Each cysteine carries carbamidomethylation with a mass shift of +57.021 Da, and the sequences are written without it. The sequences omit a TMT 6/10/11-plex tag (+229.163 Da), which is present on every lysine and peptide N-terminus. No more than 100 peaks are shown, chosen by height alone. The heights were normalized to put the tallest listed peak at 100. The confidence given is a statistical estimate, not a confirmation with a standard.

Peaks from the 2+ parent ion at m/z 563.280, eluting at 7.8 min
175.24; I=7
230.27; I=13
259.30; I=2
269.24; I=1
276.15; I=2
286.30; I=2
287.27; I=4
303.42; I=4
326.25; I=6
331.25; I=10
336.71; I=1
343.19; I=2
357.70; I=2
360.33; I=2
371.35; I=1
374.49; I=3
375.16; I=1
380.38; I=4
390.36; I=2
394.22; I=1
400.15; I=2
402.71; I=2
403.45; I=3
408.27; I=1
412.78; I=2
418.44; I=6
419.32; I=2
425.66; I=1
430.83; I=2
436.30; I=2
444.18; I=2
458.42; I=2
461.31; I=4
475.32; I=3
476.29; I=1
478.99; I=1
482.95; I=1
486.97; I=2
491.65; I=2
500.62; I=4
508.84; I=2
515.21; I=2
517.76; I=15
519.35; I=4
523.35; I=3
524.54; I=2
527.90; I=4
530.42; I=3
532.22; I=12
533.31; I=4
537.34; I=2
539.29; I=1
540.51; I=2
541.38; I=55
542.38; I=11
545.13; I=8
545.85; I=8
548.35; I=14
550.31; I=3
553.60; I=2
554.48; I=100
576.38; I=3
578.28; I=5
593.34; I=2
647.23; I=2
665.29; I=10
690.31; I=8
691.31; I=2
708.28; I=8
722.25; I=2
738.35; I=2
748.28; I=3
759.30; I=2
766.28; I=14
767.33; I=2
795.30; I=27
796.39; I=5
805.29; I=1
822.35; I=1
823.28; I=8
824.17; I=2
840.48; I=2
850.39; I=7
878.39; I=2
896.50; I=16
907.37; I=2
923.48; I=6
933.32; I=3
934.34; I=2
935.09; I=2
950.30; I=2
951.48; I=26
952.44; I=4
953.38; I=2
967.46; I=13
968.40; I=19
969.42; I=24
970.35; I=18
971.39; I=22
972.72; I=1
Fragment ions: y1+ at 175.24 | y4+ at 461.31 | y5+ at 548.35 | y6+ at 708.28 | y7+ at 795.30 | b1+ at 331.25 | b3+ at 578.28 | b4+ at 665.29 | b5+ at 766.28 | b6+ at 823.28 | b7+ at 951.48 | y3-NH3+ at 343.19 | y6-H2O+ at 690.31 | b5-H2O+ at 748.28 | b7-H2O+ at 933.32 | a3+ at 550.31 | a5+ at 738.35 | parent-H2O++ at 554.48 | b5+ M+1 at 767.33 | y7+ M+1 at 796.39 | b6+ M+1 at 824.17 | b7+ M+1 at 952.44
Putative peptide: TSCSTGQR
Certainty: very high
Modifications: only the fixed ones | Formula: C40[13C]4H77N14[15N]O17S | Monoisotopic mass: 1124.5447 Da | Share of listed intensity explained: 41% | Cleavages seen: 7 of 7 | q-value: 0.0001 | Protein match: Cadherin EGF LAG seven-pass G-type receptor 3 (Celsr3, Q91ZI0) | Position in protein: 2698-2705 | Neutral mass: 1124.545 Da | Residues the ladder does not order: none

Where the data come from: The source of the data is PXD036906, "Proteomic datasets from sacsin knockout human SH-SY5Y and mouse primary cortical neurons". The sample analysed here came from Mus musculus. Protease for the digest: trypsin. Precursor fragmentation: CID. MS2 resolution: low (0.5 m/z tolerance).